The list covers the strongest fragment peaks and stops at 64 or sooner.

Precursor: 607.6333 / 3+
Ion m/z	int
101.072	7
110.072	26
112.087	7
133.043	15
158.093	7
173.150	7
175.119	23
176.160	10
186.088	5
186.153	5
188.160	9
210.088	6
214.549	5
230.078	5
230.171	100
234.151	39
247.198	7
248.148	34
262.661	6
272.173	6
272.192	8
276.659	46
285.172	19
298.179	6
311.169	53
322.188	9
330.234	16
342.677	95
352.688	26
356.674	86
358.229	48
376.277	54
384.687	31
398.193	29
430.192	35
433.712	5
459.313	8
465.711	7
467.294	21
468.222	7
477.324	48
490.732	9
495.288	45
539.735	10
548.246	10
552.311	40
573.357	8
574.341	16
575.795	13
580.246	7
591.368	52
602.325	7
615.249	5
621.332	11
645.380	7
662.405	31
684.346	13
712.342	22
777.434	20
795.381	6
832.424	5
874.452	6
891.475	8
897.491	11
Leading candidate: [+229.1629]-QHGC[+57.0215]M[+15.9949]ANDANTK[+229.1629]
Posterior probability: 99%
Could also be: -
Calculated monoisotopic mass: 1819.8711 Da
Matched intensity: 63%
Cleavages seen: 11 of 11
From protein: ADP-ribosylation factor GTPase-activating protein 2 (Arfgap2, Q99K28)
Residues: 94-105
Species: Mus musculus
Peak labels: {"230.171": "whole tag", "356.674": "b4++", "376.277": "y1", "591.368": "y3", "477.324": "y2", "358.229": "b1", "276.659": "b3++", "495.288": "b2", "552.311": "b3", "430.192": "b5++", "248.148": "b2++", "662.405": "y4", "110.072": "imm(H)", "712.342": "b4", "467.294": "a2", "777.434": "y5", "574.341": "y3-NH3", "330.234": "a1", "133.043": "imm(C(cam))", "684.346": "a4", "891.475": "y6", "459.313": "y2-H2O", "573.357": "y3-H2O", "158.093": "internal AN-CO", "465.711": "b6++", "645.380": "y4-NH3", "580.246": "b8++", "101.072": "imm(Q)", "795.381": "b5-CH4SO", "874.452": "y6-NH3", "230.078": "internal ND", "186.088": "internal AN"}

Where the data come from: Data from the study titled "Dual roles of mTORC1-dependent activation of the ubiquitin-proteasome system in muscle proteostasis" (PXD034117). The sample was sourced from Mus musculus. Sample conditions: material: skeletal muscle. For digestion, trypsin was used. Analysis was carried out on Q Exactive HF.